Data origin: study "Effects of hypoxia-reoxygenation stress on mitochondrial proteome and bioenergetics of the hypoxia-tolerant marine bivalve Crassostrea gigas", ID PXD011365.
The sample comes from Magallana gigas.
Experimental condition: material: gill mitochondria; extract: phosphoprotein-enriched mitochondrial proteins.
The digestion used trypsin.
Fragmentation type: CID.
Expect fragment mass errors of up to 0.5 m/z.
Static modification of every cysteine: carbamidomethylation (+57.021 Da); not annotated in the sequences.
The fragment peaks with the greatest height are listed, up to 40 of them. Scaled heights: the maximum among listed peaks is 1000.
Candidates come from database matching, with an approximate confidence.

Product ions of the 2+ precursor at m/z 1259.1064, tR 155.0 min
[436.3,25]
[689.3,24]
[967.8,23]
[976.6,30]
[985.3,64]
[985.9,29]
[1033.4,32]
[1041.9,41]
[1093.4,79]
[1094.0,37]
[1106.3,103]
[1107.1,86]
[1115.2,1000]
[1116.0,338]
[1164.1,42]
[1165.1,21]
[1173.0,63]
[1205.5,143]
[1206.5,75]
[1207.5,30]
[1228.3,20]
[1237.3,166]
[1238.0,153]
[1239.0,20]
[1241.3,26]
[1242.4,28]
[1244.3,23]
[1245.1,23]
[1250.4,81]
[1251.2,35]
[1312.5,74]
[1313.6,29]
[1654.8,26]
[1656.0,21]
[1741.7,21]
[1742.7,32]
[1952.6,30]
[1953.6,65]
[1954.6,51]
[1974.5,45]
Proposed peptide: [Acetyl]-MDFLPISFYRPGYQAQGTPMR [probable]
Modified residues: acetylation on the N-terminus
Molecular formula: C115H169N29O31S2
Error: +0.1 ppm
Matched intensity: 53%
Observed mass: 2516.198 Da
Ion assignments:
ion	m/z
b3	436.3
y6	689.3
y17^2	985.3
y9-H2O	1033.4
y19-H2O^2 or b19^2	1106.3
y19^2	1115.2
y11	1205.5
y11+i	1206.5
precursor-H2O^2	1250.4
b10	1312.5
b10+i	1313.6
y14-NH3	1654.8
y14-NH3+i	1656.0
y15-NH3	1741.7